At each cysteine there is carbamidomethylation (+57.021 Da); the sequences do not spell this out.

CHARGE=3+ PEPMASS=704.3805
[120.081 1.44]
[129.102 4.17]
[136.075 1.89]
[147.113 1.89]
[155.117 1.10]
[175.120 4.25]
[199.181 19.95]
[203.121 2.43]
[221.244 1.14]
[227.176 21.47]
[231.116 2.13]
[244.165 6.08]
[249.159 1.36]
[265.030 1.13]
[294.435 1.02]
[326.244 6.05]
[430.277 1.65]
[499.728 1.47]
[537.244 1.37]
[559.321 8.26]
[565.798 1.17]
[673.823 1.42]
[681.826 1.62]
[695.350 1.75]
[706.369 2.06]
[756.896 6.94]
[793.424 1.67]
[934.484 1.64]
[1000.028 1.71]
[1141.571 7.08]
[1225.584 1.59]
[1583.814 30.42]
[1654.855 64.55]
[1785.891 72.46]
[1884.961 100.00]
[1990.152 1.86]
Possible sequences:
* LIVMAATNRPQELDEAALR	firm, 99%
Molecular formula: C90H155N27O29S; Precursor error: -0.4 ppm; Matched intensity: 88%; Backbone bonds with an ion: 9 of 18; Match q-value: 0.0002; Observed mass: 2110.120 Da; Residues whose order the peaks leave open: N8-D14, A16-L18
Identified fragments: y17 1884.96; y16 1785.89; y15 1654.86; y14 1583.81; b2 227.18; a2 199.18; y5 559.32; y13^2 756.90; b3 326.24; y1 175.12; internal VM-CO 203.12; internal VM 231.12; y12^2 706.37; y4 430.28

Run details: Organisms in this study: Spodoptera frugiperda and Trichoplusia ni. Sample details: strain: High Five; material: cells; extract: tryptic peptides, high pH reversed-phase prefractionated; method: MaxQuant Andromeda peak list, HCD FTMS. Peptides were generated by digestion with trypsin. Charge deconvolution was applied to those fragments whose charge was readable.